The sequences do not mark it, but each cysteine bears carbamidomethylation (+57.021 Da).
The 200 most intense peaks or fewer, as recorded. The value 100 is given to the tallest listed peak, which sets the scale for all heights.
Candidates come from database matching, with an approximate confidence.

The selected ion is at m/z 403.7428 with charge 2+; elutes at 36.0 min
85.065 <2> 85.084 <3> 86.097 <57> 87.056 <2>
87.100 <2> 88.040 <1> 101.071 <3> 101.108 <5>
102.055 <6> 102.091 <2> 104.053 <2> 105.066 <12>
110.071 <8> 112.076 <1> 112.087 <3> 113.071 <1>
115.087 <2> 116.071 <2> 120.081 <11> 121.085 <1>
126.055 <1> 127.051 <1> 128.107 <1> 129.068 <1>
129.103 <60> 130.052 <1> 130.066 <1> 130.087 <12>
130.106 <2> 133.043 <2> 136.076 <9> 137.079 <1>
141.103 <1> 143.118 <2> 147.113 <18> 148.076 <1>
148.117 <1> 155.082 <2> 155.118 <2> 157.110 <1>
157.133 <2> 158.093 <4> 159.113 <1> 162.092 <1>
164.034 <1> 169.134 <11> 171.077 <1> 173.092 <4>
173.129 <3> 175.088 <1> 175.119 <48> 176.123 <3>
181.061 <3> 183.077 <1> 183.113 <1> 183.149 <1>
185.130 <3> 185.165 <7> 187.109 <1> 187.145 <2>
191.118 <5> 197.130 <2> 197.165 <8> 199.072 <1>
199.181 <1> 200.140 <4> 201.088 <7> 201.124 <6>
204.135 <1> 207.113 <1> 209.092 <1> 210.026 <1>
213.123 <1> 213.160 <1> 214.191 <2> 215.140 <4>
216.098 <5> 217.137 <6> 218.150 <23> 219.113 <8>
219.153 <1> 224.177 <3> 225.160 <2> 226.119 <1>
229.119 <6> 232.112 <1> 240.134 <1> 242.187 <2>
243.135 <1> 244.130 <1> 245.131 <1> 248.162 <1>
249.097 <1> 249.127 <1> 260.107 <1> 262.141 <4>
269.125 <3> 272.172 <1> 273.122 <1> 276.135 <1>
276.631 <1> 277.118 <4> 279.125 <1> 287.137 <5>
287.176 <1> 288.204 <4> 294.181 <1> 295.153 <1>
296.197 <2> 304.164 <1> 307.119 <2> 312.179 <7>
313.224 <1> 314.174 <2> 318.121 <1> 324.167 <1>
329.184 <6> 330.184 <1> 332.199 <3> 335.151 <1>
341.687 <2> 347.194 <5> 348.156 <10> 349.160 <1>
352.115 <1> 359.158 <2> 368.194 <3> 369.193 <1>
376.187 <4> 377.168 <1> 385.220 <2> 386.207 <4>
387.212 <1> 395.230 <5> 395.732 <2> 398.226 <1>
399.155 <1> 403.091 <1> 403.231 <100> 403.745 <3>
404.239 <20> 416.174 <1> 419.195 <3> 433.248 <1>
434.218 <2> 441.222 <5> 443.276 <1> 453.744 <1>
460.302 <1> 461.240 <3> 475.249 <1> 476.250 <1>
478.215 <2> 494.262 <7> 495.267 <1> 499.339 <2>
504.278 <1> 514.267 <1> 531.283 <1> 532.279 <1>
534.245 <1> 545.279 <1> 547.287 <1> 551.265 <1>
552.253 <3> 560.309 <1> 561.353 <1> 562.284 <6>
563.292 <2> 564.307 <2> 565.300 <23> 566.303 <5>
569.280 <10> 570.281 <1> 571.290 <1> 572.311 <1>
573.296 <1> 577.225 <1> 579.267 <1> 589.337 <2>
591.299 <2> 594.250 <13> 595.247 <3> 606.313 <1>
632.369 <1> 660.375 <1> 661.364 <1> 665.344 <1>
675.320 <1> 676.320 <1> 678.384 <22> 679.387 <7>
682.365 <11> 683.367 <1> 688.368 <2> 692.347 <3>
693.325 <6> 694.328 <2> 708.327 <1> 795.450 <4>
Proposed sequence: KLAFEAK
Confidence in the match: 0.99
Chemical formula: C38H63N9O10; Precursor error: +1.6 ppm; Explained intensity: 39%; Cleavages seen: 6 of 6; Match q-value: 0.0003; Residues the ladder does not order: none
Identified fragments: 86.097 [L/I immonium], 87.100 [L/I immonium iso1], 101.108 [a1], 102.055 [E immonium], 120.081 [F immonium], 121.085 [F immonium iso1], 129.103 [y1-H2O], 130.087 [y1-NH3], 147.113 [y1], 148.117 [y1 iso1], 200.140 [y2-H2O], 201.124 [y2-NH3], 214.191 [a2], 218.150 [y2], 219.153 [y2 iso1], 224.177 [b2-H2O], 225.160 [b2-NH3], 242.187 [b2], 296.197 [b3-NH3], 313.224 [b3], 329.184 [y3-H2O], 330.184 [y3-H2O iso1], 332.199 [internal LAF], 347.194 [y3], 348.156 [internal AFE], 349.160 [internal AFE iso1], 395.230 [precursor-NH3²⁺], 395.732 [precursor-NH3²⁺ iso1], 403.745 [precursor²⁺], 419.195 [internal AFEA], 461.240 [internal LAFE], 476.250 [y4-H2O], 494.262 [y4], 495.267 [y4 iso1], 547.287 [y5-H2O], 565.300 [y5], 566.303 [y5 iso1], 572.311 [b5-NH3], 589.337 [b5], 660.375 [b6], 661.364 [y6-NH3], 678.384 [y6], 679.387 [y6 iso1]
Likely interfering peptide: SQAEILQEHR/3 at m/z 404.21, with 175.119 [y1], 216.098 [b2], 287.137 [b3], 312.179 [y2], 441.222 [y3], 569.280 [y4], 682.365 [y5], 795.450 [y6]

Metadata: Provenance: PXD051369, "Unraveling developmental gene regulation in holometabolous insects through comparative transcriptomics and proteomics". Origin (species): Bombyx mori. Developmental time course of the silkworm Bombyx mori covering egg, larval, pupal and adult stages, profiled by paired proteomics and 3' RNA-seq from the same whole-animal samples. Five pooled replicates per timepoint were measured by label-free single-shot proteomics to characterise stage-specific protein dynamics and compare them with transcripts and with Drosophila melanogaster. Sample conditions: material: whole animal; time: pupa, day 3 post-pupation; stage: pupa. The proteins underwent trypsin digestion. Setup: Orbitrap Exploris 480, HCD.